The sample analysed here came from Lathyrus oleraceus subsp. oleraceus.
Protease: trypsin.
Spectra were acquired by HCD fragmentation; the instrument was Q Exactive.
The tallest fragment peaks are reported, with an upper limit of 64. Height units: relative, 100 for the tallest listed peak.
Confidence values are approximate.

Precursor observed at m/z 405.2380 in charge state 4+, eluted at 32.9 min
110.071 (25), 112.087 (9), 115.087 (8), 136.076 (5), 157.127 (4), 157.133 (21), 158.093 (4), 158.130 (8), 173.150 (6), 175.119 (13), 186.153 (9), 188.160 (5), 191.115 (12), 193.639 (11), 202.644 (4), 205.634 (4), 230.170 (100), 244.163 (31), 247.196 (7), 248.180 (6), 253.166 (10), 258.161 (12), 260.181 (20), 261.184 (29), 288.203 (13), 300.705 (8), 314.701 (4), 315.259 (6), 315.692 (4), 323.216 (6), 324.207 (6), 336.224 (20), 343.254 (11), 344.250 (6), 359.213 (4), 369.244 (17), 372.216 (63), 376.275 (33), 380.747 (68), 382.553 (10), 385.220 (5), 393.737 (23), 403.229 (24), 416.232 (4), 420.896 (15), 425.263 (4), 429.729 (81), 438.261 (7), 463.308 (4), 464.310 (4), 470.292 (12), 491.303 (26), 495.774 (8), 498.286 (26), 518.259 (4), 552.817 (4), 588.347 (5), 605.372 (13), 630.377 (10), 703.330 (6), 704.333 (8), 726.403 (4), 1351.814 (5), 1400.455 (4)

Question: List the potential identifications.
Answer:
* (+229.16)-RELDDLRDK(+229.16) (0.99)

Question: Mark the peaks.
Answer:
ion	m/z
cleaved tag	230.170
b5²⁺	429.729
y4²⁺	380.747
b4²⁺	372.216
y1	376.275
b2-NH3	498.286
y2	491.303
b2²⁺	258.161
b1²⁺	193.639
y3-NH3	630.377
immonium R-NH3	112.087
y6²⁺	495.774
y5²⁺	438.261
y3²⁺	324.207
int(DLR)	385.220
b4-NH3	726.403
b3²⁺	314.701
y3-NH3²⁺	315.692

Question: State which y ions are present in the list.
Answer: y1, y2, y3, y4, y5 and y6.

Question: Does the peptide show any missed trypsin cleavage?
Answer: Missed cleavages: 2; C-terminal to R1 and R7.